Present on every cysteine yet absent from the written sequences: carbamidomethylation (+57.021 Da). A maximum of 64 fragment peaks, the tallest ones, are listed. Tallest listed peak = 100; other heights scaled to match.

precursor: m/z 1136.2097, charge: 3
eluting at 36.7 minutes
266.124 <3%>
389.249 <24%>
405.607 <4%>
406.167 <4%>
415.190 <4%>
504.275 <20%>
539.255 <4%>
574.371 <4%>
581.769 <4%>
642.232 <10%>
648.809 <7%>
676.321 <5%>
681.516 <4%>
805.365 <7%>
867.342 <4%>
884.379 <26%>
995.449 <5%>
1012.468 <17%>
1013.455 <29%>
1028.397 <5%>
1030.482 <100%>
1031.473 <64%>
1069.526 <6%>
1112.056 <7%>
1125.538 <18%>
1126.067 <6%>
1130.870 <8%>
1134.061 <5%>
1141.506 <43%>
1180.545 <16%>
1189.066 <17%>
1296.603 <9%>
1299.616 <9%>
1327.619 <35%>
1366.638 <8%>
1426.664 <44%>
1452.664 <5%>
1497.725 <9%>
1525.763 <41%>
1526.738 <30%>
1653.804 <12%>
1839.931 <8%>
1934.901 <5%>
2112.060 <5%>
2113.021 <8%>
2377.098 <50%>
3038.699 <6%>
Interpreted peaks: 389.249 [y3 +NKK] | 504.275 [y4 +D] | 676.321 [y6 +GD] | 805.365 [y7 +E] | 1030.482 [y9 +PQ] | 1366.638 [y12 +AHQ] | 1069.526 [b9] | 1327.619 [b11 +EE] | 1426.664 [b12 +V] | 1525.763 [b13 +V] | 1653.804 [b14 +Q] | 2112.060 [b19] | 2377.098 [b21 +HQ] | 1189.066 [b21++] | 1012.468 [y9-H2O] | 1013.455 [y9-NH3] | 1141.506 [y10-NH3] | 539.255 [b5-H2O] | 1180.545 [b10-H2O] | 1299.616 [a11] | 266.124 [internal-HQ] | 415.190 [internal-ERE] | 642.232 [internal-PQEGDD]
Rank 1: AEIENNLEREEVVQGQTTAHQPQEGDDNKK, 90%
Calculated monoisotopic mass: 3405.6033 Da
Precursor error: +1.2 ppm
Explained intensity: 66%
Bond coverage: 12 of 29
Observed mass: 3405.607 Da

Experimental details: Experimental condition: organism: Bacillus sp. enzyme=trypsin.